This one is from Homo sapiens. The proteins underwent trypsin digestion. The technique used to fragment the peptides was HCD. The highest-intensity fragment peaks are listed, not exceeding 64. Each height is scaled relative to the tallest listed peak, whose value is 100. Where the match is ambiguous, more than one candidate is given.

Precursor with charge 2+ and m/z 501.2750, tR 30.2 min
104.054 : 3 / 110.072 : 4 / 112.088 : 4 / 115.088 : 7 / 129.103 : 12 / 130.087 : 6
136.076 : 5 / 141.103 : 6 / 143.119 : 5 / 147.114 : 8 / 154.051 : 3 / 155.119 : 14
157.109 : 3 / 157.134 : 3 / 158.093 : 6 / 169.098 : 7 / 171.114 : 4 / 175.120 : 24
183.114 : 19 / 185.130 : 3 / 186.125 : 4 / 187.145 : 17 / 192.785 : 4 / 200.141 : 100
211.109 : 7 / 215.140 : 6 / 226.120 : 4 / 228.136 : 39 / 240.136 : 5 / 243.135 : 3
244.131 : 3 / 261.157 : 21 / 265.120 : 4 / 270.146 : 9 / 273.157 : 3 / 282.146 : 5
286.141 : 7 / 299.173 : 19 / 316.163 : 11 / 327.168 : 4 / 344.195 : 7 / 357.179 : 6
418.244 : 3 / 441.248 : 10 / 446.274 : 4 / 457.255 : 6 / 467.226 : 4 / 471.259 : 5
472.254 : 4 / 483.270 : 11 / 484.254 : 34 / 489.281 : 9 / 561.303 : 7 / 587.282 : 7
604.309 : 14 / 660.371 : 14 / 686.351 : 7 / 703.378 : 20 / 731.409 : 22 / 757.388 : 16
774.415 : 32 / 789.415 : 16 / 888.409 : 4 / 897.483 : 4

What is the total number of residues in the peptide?
Number of residues: 9.

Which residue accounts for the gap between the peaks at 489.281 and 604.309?
The peaks are 115.028 apart, matching aspartate (D) with residue mass 115.027.

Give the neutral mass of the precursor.
Evaluating 2 × (m/z − 1.00728) gives 1000.535 Da.

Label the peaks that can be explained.
147.11  y1 +K
418.24  y3 +RN(+0.98)
489.28  y4 +A
604.31  y5 +D
703.38  y6 +V
774.42  y7 +A
228.14  b2 +NL
299.17  b3 +A
129.10  y1-H2O
130.09  y1-NH3
244.13  y2-H2O
472.25  y4-NH3
587.28  y5-NH3
686.35  y6-NH3
757.39  y7-NH3
211.11  b2-NH3
282.15  b3-NH3
200.14  a2
143.12  AV-CO internal
157.13  LA-CO internal
171.11  AV internal
185.13  LA internal
286.14  AVD internal
357.18  AVDA internal
112.09  imm(R-NH3)

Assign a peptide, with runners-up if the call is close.
NLAVDARN(+0.98)K
Assignment confidence: 98%
Other candidates: -

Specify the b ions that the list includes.
b2 and b3.